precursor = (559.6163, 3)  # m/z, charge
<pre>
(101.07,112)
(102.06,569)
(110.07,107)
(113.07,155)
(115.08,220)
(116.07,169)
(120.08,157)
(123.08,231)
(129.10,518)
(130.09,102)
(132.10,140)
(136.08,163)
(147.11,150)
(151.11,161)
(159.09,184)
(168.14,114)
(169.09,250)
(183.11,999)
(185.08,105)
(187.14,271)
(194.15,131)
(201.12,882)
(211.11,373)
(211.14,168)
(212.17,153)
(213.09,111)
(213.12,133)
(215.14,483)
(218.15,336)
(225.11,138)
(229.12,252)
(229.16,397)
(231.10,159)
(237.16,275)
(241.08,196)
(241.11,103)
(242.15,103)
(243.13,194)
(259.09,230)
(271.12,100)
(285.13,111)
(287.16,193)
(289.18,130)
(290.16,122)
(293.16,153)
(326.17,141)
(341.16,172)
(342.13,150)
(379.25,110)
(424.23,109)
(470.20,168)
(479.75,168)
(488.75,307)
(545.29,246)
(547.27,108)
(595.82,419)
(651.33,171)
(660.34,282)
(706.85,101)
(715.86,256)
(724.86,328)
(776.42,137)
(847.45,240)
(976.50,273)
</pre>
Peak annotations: {"y1 +K": 147.11, "y2 +A": 218.15, "y5 +AEE": 547.27, "y7 +TK": 776.42, "y8 +A": 847.45, "y8^2+": 424.23, "y9 +E": 976.50, "y9^2+": 488.75, "y10^2+ +I": 545.29, "y11^2+ +T": 595.82, "y12^2+ +E": 660.34, "y13^2+ +E": 724.86, "b2 +EV": 229.12, "y1-H2O": 129.10, "y1-NH3": 130.09, "y9-H2O^2+": 479.75, "y12-H2O^2+": 651.33, "y13-H2O^2+": 715.86, "b2-H2O": 211.11, "a1": 102.06, "a2": 201.12}
Top hit: EVEETIEATKAEEAK
Certainty: 99%
Elemental formula: C70H117N17O30 | Precursor error: +7.1 ppm | Matched intensity: 43% | Bonds covered: 10 of 14 | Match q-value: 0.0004 | Residues whose order the peaks leave open: E1-V2, T9-K10, A11-E13

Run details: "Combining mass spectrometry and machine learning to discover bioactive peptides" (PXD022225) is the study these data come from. Sample: Mus musculus. Prep note: protease digestion skipped. Fragmentation by HCD.